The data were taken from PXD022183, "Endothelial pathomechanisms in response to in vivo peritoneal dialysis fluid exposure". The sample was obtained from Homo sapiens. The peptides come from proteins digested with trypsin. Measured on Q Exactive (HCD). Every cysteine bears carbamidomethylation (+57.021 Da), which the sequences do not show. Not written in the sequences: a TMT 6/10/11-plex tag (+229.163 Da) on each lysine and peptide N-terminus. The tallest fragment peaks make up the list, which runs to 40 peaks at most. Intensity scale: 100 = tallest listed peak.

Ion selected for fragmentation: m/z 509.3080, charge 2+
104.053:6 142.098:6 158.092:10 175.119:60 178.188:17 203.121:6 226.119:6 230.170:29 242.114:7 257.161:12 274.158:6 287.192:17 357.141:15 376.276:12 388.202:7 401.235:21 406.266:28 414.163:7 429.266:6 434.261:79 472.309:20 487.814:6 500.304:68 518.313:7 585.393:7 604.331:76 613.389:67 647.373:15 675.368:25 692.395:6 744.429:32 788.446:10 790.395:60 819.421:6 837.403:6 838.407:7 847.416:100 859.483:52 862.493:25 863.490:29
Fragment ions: y1 +R at 175.12, y4 +IMV at 518.31, b1 +G at 287.19, b2 +N at 401.24, b3 +V at 500.30, b4 +I at 613.39, b5 +M at 744.43, y1-NH3 at 158.09, y2-NH3 at 257.16, y3-NH3 at 388.20, a3 at 472.31, a4 at 585.39, immonium M at 104.05, intact tag at 230.17
Sequence: GNVIMVR
Est. probability: 99%
Mods: only the fixed ones | Formula: C41[13C]4H81N12[15N]O11S | Calculated mass: 1016.6004 Da | Backbone bonds with an ion: 6 of 6 | Protein match: Ankyrin-1 (ANK1, P16157) | Organism: Homo sapiens | Measured neutral mass: 1016.601 Da | Order not fixed by the main ion series: none